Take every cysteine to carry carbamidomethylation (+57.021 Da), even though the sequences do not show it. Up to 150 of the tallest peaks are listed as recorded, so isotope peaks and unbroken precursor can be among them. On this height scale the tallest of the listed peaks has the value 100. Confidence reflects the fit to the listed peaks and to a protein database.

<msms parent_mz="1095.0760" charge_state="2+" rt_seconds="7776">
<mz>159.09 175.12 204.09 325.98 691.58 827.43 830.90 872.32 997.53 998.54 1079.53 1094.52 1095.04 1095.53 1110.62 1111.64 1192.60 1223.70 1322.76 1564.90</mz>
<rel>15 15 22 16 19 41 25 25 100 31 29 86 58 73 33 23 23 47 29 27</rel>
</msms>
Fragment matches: {"175.12": "y1+ +R", "997.53": "y9+", "1110.62": "y10+ +L", "1223.70": "y11+ +L", "1322.76": "y12+ +V", "1564.90": "y14+ +IE", "1079.53": "b9+"}
Peptide matches:
* MKDSYIEVLLPLGSEPELR - fairly high
Molecular formula: C98H161N23O31S | Mass error: -3.4 ppm | Bonds covered: 6 of 18 | Protein: Acyl-coenzyme A thioesterase 9, mitochondrial (ACOT9, Q9Y305) | Protein's organism: Homo sapiens | Order not shown by the fragments: M1-Y5, I6-E7, P11-L18

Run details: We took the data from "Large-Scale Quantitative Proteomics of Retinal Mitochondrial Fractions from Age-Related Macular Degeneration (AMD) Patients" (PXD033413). The biological source of the sample is Homo sapiens. RPE pellets freeze/thawed, differential centrifugation to organelle-enriched fraction; surfactant cocktail extraction, precipitation, on-pellet tryptic digestion; nano-LC (65 cm C18, 180 min) Orbitrap Fusion Lumos DDA, HCD, 240k MS1 (IonStar label-free). Sample details: material: retinal pigment epithelium, organelle-enriched fraction; clinical group: no AMD (Minnesota Grading System stage 1). Cleaved with trypsin. Mass spectrometer: Orbitrap Fusion Lumos.